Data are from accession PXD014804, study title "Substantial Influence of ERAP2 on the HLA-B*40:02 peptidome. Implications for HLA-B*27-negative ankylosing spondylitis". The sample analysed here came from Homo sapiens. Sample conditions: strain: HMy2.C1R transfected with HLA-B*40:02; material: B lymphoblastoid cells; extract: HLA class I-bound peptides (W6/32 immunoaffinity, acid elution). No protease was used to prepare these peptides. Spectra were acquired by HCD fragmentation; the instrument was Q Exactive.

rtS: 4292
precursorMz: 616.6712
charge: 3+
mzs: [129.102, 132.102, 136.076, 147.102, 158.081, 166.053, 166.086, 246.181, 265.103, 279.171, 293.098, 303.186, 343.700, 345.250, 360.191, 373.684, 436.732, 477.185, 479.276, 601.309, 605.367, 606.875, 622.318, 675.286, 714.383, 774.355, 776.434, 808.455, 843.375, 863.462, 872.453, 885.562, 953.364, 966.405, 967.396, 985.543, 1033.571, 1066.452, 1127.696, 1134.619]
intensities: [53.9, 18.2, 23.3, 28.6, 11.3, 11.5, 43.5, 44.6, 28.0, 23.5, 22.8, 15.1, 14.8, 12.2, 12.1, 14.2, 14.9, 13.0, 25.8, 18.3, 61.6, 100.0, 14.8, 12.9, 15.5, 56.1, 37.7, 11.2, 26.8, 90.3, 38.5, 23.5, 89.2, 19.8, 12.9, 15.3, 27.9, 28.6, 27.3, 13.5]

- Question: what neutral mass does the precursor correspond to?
  The m/z less the proton mass (1.00728), all multiplied by 3, is 1846.992 Da.

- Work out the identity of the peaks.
  246.181 → y2
345.250 → y3
605.367 → y5
303.186 → y5++
776.434 → y7
863.462 → y8
1033.571 → y10
1134.619 → y11
601.309 → b5
714.383 → b6
872.453 → b8
436.732 → b8++
985.543 → b9
622.318 → b12++
808.455 → b8-CH4SO
360.191 → int PYV
136.076 → immonium Y

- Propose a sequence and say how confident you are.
  LPKM[+15.9949]DITGLSGNPYVKV (confidence 0.99)

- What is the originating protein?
  Synaptotagmin-11 (SYT11, Q9BT88), residues 318 to 334.

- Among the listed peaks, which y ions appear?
  y2, y3, y5, y7, y8, y10 and y11.

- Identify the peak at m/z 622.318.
  The peak at m/z 622.318 comes from b12++, that is, the first 12 residues (LPKMDITGLSGN), charge 2+.